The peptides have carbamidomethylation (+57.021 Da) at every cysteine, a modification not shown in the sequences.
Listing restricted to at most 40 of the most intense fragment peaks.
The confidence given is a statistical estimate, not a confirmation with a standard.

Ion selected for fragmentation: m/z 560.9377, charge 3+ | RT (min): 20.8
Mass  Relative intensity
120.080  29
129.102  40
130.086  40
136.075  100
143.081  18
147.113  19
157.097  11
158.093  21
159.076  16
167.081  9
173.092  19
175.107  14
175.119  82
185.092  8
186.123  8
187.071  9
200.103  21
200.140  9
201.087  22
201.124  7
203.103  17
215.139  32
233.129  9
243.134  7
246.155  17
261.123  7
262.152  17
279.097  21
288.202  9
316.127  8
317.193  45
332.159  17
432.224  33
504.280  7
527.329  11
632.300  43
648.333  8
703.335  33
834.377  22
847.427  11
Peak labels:
  136.08 imm Y
  175.12 y1
  317.19 y3
  632.30 y6
  703.34 y7
  432.22 y4
  201.09 AE internal
  834.38 y8
  200.10 AQ internal
  158.09 y1-NH3
  173.09 AE-CO internal
  143.08 AA internal
  332.16 PYA internal
  246.16 y2
  159.08 DA-CO internal
  847.43 b8
  233.13 PY-CO internal
  187.07 DA internal
  648.33 b6
  261.12 PY internal
Possible peptides:
1. KSTPYAAQMAAEDAAR, confident
Modified residues: none; Matched intensity: 63%; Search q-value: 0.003; Observed mass: 1679.791 Da; Order not fixed by the main ion series: K1-A6, A7-Q8, A11-E12

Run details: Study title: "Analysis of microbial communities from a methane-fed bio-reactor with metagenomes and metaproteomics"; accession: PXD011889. Microbial communities from a methane-fed bioreactor using selenate as the electron acceptor were studied to link community members to methane oxidation and selenate reduction. Metagenomes from biological replicates served as the protein database for metaproteomic detection of expressed proteins. Urea lysis with sonication, reduction/alkylation, two-step trypsin digestion, high-pH reverse-phase fractionation pooled into four fractions; nanoLC (EASY-nLC 1000) C18 gradient, NSI, Q Exactive Plus data-dependent MS/MS (top 20). The digest was prepared with trypsin. The spectra come from Q Exactive Plus, and fragmentation was by HCD.